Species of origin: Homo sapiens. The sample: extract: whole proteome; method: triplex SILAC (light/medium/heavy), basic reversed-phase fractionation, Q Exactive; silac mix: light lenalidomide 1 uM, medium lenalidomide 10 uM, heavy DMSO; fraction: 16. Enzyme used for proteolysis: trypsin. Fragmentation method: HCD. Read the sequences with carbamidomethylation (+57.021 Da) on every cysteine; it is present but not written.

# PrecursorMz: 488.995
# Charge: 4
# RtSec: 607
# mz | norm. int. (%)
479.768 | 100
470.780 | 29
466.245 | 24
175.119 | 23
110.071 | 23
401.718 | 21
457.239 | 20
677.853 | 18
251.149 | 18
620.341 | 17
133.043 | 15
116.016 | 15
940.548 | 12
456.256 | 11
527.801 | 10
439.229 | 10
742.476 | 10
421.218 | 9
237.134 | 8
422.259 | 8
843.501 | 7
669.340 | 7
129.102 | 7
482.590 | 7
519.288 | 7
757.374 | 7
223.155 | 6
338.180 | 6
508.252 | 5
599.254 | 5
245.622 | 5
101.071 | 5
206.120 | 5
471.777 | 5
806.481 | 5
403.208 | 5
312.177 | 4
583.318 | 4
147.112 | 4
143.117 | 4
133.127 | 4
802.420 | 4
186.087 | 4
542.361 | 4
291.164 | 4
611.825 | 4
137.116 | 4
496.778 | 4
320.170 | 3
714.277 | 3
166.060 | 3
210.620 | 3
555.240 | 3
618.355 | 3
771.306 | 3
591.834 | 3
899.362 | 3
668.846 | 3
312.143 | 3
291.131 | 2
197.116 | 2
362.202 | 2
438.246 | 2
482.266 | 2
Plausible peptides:
1. HLSTCDGQNPPKKQAGSK	99%
Modified residues: only the fixed ones; Elemental formula: C80H133N27O28S; Calculated monoisotopic mass: 1951.9534 Da; Cleavages seen: 13 of 17; Protein's organism: Homo sapiens; Neutral mass: 1951.951 Da; Order not fixed by the main ion series: H1-L2, P11-K12, K13-Q14, G16-S17
Fragment annotation: 101.071 [Q immonium], 110.071 [H immonium], 129.102 [y1-H2O+], 133.043 [C(cam) immonium], 147.112 [y1+], 186.087 [internal GQ], 223.155 [a2+], 251.149 [b2+], 291.131 [b5-H2O++], 291.164 [y3+], 320.170 [b3-H2O+], 338.180 [b3+], 362.202 [y4+], 421.218 [b4-H2O+], 422.259 [y8++], 439.229 [b4+], 470.780 [y9++], 519.288 [y10-NH3++], 527.801 [y10++], 583.318 [y11-NH3++], 591.834 [y11++], 599.254 [b5+], 611.825 [y12-NH3++], 618.355 [y6+], 620.341 [y12++], 668.846 [y13-H2O++], 669.340 [y13-NH3++], 677.853 [y13++], 714.277 [b6+], 771.306 [b7+], 843.501 [y8+], 899.362 [b8+], 940.548 [y9+]